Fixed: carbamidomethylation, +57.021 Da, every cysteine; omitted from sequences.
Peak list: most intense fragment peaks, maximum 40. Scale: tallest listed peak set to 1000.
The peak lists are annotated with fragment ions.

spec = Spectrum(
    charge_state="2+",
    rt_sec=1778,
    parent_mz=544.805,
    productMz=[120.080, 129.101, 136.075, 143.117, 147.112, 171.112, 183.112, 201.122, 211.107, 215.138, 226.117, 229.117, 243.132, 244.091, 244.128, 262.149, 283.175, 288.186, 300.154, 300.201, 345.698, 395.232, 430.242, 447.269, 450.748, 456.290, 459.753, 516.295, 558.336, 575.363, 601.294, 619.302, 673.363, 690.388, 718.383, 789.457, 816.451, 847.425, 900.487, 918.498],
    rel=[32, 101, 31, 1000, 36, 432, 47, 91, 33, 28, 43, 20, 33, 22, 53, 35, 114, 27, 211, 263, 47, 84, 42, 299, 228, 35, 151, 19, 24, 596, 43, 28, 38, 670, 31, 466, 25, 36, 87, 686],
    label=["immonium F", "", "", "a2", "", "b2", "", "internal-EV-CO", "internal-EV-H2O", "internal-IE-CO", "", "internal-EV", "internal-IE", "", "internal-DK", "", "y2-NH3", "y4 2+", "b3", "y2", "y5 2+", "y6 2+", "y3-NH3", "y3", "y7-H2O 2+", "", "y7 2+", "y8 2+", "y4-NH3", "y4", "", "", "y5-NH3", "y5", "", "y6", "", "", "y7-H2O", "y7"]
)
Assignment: GIEVDKFPR(me2)
Certainty: 0.90
Mods: dimethylation on R9
Chemical formula: C50H81N13O14
Matched intensity: 92%
Bond coverage: 7 of 8
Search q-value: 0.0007
Source protein: Aspartate--tRNA ligase (aspS, A5FKJ2)
Neutral mass: 1087.595 Da
Order not shown by the fragments: P8-R9

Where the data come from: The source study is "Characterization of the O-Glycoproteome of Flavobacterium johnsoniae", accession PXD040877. Origin (species): Flavobacterium johnsoniae UW101. The sample: strain: UW101; material: soluble fraction; extract: SDS-PAGE gel bands, trypsin digest. Proteins were cut into peptides with trypsin. Source instrument: Orbitrap Fusion Lumos.